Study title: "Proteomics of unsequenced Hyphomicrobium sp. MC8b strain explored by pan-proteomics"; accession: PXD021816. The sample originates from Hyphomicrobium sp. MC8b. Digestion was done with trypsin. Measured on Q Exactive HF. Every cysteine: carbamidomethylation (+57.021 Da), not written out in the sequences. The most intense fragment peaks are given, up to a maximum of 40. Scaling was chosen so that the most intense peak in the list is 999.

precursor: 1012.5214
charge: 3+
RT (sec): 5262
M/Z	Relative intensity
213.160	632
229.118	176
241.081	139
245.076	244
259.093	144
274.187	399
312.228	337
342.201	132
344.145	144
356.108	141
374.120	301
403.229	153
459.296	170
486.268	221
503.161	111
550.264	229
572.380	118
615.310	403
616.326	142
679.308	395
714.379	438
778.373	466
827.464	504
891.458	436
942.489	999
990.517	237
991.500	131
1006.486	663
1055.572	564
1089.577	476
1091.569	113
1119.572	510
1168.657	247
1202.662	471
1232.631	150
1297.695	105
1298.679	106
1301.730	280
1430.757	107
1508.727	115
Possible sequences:
1) IVVFLNKCDIVEDQELLDLVEM(+15.99)EVR with an M+1 precursor (prob. 50%)
2) IVVFLNKCDIVEDEELLDLVEM(+15.99)EVR (prob. 35%)
The fragments do not clearly separate these candidates.
Measured neutral mass: 3034.542 Da (M+1 peak)
What each peak is for the first candidate: 274.187 y2, 403.229 y3, 550.264 y4, 679.308 y5, 778.373 y6, 891.458 y7, 1006.486 y8, 1119.572 y9, 213.160 b2, 312.228 b3, 459.296 b4, 572.380 b5, 1089.577 b9, 1202.662 b10, 1301.730 b11, 1430.757 b12, 486.268 y4-CH4SO, 615.310 y5-CH4SO, 714.379 y6-CH4SO, 827.464 y7-CH4SO, 942.489 y8-CH4SO, 1055.572 y9-CH4SO, 1168.657 y10-CH4SO, 1297.695 y11-CH4SO, 229.118 int DI, 245.076 int ED, 342.201 int IVE, 344.145 int VED